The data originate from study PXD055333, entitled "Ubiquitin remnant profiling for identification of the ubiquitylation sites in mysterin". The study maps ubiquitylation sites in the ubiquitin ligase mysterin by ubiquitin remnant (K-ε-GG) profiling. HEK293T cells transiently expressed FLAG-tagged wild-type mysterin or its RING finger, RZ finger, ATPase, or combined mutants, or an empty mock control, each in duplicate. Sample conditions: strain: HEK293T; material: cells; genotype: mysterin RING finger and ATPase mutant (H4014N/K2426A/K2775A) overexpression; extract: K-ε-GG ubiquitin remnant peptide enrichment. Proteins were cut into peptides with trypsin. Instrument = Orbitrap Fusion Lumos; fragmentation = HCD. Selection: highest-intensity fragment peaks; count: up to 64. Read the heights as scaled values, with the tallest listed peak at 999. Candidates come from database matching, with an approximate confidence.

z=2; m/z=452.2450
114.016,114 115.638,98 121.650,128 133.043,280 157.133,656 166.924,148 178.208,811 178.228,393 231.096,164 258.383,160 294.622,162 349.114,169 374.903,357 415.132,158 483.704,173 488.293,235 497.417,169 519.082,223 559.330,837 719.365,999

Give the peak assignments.
y3 +K(+114.04)AR 488.293; y4 +A 559.330; y5 +C(+57.02) 719.365; a2 157.133; imm C(cam) 133.043

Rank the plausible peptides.
ALC(+57.02)AK(+114.04)AR
Match probability: 0.98